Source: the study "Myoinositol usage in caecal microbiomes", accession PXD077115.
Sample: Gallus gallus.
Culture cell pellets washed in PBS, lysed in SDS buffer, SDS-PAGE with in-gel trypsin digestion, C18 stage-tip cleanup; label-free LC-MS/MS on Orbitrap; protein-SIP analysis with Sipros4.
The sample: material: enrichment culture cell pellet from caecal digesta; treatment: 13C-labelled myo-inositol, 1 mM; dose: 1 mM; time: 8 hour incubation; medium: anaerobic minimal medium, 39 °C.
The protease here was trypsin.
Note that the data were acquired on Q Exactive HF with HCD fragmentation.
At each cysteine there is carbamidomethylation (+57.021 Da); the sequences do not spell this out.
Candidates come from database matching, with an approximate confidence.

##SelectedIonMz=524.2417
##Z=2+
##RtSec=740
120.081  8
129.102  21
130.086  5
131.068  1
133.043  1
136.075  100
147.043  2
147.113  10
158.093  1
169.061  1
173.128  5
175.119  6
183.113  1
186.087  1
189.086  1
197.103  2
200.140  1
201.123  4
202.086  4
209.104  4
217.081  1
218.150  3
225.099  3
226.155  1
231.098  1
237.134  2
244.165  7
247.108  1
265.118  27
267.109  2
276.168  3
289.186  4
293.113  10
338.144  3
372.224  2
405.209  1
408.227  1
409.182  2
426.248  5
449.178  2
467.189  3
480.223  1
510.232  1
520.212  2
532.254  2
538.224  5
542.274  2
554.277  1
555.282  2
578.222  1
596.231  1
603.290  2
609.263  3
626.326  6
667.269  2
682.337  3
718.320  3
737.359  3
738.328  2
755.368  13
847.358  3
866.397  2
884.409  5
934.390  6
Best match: ISEDACGAPK, probability 99%
Share of listed intensity explained: 22%
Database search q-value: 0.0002
Observed mass: 1046.469 Da
Peak labels:
129.102,y1-H2O
130.086,y1-NH3
133.043,imm. C(cam)
147.113,y1
173.128,a2
183.113,b2-H2O
201.123,b2
226.155,y2-H2O
244.165,y2
372.224,y4
532.254,y5
603.290,y6
718.320,y7
847.358,y8
934.390,y9